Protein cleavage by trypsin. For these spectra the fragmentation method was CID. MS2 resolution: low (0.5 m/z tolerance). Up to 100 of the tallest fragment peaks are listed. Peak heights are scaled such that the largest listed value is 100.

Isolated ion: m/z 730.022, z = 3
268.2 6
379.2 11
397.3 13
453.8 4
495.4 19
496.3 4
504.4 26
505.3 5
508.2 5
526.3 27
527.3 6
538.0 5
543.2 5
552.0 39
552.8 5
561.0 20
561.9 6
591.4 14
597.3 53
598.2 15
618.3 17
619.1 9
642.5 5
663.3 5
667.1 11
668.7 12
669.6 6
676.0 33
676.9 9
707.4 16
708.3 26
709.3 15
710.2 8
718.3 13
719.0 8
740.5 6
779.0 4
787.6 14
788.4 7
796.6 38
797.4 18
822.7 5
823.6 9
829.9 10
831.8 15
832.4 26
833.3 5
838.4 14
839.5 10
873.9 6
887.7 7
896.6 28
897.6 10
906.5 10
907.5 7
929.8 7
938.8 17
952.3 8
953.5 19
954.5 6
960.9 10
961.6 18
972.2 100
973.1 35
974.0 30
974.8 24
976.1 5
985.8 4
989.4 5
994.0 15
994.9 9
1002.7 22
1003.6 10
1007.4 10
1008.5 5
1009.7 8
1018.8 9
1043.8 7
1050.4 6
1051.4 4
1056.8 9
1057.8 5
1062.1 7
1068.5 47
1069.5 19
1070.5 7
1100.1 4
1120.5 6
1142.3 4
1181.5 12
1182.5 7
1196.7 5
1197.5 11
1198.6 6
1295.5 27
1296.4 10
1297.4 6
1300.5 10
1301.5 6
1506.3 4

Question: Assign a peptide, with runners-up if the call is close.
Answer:
1. ALQEAHQQTLDDLQAEEDK(+6) (firm)

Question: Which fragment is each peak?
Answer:
268.2 → y2 +DK(+6)
397.3 → y3 +E
526.3 → y4 +E
597.3 → y5 +A
953.5 → y8 +DLQ
1068.5 → y9 +D
1181.5 → y10 +L
591.4 → y10(2+)
873.9 → y15(2+)
938.8 → y16(2+) +E
1002.7 → y17(2+) +Q
668.7 → y17(3+)
906.5 → b8
453.8 → b8(2+)
1007.4 → b9 +T
504.4 → b9(2+)
1120.5 → b10 +L
561.0 → b10(2+)
618.3 → b11(2+) +D
676.0 → b12(2+) +D
796.6 → b14(2+) +LQ
831.8 → b15(2+) +A
896.6 → b16(2+) +E
960.9 → b17(2+) +E
1018.8 → b18(2+) +D
379.2 → y3-H2O
508.2 → y4-H2O
707.4 → y6-H2O
708.3 → y6-NH3
989.4 → b9-H2O
552.0 → b10-H2O(2+)
667.1 → b12-H2O(2+)
787.6 → b14-H2O(2+)
495.4 → b9-H2O(2+) or b5-H2O
838.4 → y7 or y14(2+)
527.3 → y4 iso1
598.2 → y5 iso1
709.3 → y6-NH3 iso1
907.5 → b8 iso1
954.5 → y8 iso1
1008.5 → b9 iso1
1069.5 → y9 iso1
1182.5 → y10 iso1

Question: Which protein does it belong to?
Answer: Myosin-2 (Myh2, G3UW82), residues 1005 to 1023 (shared; other genes: 4).

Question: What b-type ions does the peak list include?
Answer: b8, b9, b10, b11, b12, b14, b15, b16, b17 and b18.

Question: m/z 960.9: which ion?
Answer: m/z 960.9 is identified as b17(2+), representing the first 17 residues (ALQEAHQQTLDDLQAEE), charge 2+.

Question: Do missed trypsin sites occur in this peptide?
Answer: It has none.